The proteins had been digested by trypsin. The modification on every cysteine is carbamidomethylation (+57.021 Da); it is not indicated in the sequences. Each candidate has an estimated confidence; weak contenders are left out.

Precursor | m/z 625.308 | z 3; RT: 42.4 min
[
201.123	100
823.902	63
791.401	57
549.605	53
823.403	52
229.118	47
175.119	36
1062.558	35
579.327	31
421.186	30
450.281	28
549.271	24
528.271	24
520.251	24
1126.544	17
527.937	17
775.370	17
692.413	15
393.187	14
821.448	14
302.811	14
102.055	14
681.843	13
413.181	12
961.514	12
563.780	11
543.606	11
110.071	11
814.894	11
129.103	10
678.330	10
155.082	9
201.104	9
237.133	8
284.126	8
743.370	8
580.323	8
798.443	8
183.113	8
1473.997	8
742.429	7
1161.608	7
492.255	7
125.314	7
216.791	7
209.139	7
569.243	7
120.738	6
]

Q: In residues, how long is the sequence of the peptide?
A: Length: 16 residues.

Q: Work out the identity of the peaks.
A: 175.119 is y1+, 450.281 is y3+, 579.327 is y4+, 692.413 is y5+, 821.448 is y6+, 1126.544 is y9+, 563.780 is y9++, 681.843 is y11++, 823.403 is y14++, 549.271 is y14+++, 229.118 is b2+, 961.514 is y8-CH4SO+, 1062.558 is y9-CH4SO+, 791.401 is y14-CH4SO++, 814.894 is y14-NH3++, 201.123 is a2+, 155.082 is internal PG, 209.139 is internal HV-CO, 237.133 is internal HV, 421.186 is internal PGEH, 520.251 is internal PGEHV, 102.055 is imm(E), 110.071 is imm(H), 823.902 is y14++ 13C

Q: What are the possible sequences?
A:
1. VEPGEHVTGM(ox)ELEFKR (0.99)